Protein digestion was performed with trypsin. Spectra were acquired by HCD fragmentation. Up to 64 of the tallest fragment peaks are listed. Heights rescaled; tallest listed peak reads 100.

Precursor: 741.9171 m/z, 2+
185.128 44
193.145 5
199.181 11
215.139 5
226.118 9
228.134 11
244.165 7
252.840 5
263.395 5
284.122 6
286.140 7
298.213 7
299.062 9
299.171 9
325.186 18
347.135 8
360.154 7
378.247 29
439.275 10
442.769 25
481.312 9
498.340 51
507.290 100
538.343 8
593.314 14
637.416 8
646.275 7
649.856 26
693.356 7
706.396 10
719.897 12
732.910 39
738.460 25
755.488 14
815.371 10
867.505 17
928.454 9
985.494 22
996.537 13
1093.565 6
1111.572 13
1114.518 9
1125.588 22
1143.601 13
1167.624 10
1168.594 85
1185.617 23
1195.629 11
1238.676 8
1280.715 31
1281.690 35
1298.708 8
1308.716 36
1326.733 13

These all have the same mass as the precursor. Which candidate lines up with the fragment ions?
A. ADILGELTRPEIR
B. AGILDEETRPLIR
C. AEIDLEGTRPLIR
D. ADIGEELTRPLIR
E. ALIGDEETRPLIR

Which one? E, ALIGDEETRPLIR. The number of matched b and y ions is 5 for A, 9 for B, 7 for C, 7 for D and 15 for E.

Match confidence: 99%
Fragment assignments:
m/z 507.290: y8++
m/z 1168.594: y10-NH3+
m/z 498.340: y4+
m/z 185.128: b2+
m/z 732.910: parent-H2O++
m/z 1308.716: b12+
m/z 1280.715: a12+
m/z 378.247: y6++
m/z 649.856: y11++
m/z 738.460: y6-NH3+
m/z 442.769: y7++
m/z 1185.617: y10+
m/z 985.494: b9+
m/z 867.505: y7-NH3+
m/z 593.314: y10++
m/z 755.488: y6+
m/z 1111.572: y9-NH3+
m/z 996.537: y8-NH3+
m/z 1195.629: b11+
m/z 706.396: y12++
m/z 481.312: y4-NH3+
m/z 637.416: y5-NH3+
m/z 1298.708: y11+
m/z 298.213: b3+
m/z 286.140: int IGD